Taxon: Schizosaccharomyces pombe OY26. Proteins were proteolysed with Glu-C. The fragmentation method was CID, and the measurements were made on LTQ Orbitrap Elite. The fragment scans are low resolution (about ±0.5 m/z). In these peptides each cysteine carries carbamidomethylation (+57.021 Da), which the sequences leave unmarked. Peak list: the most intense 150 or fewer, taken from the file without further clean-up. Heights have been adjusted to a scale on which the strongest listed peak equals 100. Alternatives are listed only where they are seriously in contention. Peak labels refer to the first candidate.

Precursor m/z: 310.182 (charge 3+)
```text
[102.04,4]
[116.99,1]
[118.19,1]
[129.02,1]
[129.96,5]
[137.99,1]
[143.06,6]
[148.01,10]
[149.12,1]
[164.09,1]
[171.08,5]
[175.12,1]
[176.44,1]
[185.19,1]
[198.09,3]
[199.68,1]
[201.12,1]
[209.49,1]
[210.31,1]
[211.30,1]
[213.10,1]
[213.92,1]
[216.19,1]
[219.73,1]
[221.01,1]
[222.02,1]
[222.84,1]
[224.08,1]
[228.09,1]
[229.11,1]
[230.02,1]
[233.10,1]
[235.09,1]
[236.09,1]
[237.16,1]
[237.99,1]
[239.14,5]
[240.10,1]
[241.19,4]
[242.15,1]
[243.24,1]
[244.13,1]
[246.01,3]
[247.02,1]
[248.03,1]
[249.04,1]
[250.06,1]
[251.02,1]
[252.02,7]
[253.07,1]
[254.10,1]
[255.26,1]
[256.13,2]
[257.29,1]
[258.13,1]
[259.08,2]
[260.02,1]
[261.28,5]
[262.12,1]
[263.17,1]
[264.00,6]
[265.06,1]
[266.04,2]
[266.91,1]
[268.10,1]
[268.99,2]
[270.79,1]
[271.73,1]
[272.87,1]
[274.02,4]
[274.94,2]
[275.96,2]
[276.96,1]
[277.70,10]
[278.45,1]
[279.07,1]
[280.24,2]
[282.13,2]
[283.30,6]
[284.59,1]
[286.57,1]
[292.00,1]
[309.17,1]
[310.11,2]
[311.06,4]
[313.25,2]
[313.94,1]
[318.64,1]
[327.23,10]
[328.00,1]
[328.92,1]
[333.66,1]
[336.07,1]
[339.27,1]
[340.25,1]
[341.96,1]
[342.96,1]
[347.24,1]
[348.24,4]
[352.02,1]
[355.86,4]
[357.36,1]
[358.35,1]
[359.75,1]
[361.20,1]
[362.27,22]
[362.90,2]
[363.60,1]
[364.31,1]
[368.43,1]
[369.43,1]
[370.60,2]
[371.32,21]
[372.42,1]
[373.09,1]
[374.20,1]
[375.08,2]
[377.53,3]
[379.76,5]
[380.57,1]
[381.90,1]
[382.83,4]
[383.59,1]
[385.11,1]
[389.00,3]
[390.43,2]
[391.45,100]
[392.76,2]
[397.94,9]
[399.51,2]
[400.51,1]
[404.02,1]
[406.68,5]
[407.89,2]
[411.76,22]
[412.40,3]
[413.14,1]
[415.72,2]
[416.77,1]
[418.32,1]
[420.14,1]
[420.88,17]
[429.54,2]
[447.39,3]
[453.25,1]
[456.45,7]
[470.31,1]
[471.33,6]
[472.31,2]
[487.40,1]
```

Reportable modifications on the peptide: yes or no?
Modifications to report: none.

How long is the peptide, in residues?
The peptide has 8 residues.

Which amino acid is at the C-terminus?
E, that is, glutamate.

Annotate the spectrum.
148.01 (y(1) +E) | 171.08 (b(2) +AV) | 277.70 (b(5)++ +RAR) | 391.45 (b(7)++ +VQ) | 327.23 (b(3) or b(6)++)

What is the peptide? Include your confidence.
AVRARVQE - 99%

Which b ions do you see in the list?
b2, b5 and b7.

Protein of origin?
Probable eukaryotic translation initiation factor 5 (tif5, Q09689), residues 202 to 209.